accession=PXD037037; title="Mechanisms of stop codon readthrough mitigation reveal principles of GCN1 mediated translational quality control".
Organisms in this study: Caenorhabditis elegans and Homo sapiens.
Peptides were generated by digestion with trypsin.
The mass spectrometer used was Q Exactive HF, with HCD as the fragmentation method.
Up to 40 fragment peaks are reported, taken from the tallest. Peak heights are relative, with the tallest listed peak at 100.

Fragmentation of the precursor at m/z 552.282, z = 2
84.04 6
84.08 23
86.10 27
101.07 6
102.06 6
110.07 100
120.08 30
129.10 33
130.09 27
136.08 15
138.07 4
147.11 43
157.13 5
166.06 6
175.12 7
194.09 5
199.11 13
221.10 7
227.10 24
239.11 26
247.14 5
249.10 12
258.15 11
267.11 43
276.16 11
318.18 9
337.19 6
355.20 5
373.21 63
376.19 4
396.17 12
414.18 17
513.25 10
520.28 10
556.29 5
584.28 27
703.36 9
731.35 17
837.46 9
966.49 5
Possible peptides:
1. HEFVAFPEK [very strong]
Modified residues: none
Formula: C53H74N12O14
Monoisotopic mass: 1102.5447 Da
Explained intensity: 86%
Cleavages seen: 7 of 8
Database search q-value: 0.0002
Protein's organism: Caenorhabditis elegans
Measured neutral mass: 1102.549 Da
Order not shown by the fragments: V4-A5
Marked peaks: 147.11 -> y1, 276.16 -> y2, 373.21 -> y3, 520.28 -> y4, 837.46 -> y7, 966.49 -> y8, 267.11 -> b2, 414.18 -> b3, 584.28 -> b5, 731.35 -> b6, 129.10 -> y1-H2O, 130.09 -> y1-NH3, 258.15 -> y2-H2O, 355.20 -> y3-H2O, 249.10 -> b2-H2O, 396.17 -> b3-H2O, 239.11 -> a2, 556.29 -> a5, 703.36 -> a6, 199.11 -> int. PE-CO, 227.10 -> int. PE, 247.14 -> int. FV, 318.18 -> int. FVA, 376.19 -> int. EFV, 84.04 -> imm(E-H2O), 84.08 -> imm(K-NH3), 102.06 -> imm(E), 110.07 -> imm(H), 120.08 -> imm(F)